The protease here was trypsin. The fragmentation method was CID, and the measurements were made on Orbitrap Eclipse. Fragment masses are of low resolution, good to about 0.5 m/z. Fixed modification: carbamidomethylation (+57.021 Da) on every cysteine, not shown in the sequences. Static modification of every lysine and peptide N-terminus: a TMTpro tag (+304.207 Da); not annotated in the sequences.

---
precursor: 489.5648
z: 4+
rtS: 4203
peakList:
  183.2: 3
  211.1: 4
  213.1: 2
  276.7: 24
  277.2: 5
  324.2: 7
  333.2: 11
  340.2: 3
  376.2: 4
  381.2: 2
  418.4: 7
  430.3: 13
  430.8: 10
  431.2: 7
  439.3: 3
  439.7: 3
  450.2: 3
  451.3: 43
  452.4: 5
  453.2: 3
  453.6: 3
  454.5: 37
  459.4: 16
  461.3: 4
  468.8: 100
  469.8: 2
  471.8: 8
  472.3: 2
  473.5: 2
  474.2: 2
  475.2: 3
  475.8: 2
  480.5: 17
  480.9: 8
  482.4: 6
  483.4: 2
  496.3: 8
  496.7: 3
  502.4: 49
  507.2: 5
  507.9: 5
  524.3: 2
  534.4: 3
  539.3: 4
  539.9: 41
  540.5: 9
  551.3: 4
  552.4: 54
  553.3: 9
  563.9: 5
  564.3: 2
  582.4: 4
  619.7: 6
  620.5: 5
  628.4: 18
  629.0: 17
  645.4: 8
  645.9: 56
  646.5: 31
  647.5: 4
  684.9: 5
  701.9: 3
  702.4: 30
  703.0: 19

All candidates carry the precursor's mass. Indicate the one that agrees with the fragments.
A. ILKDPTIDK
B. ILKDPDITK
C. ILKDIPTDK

Option B.

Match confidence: near certain
What each peak is:
m/z 276.7: y2^2+
m/z 333.2: y3^2+
m/z 418.4: b1
m/z 430.3: y5-H2O^2+
m/z 451.3: y1
m/z 452.4: y1 13C
m/z 539.9: b4^2+
m/z 552.4: y2
m/z 553.3: y2 13C
m/z 645.9: b6^2+
m/z 702.4: b7^2+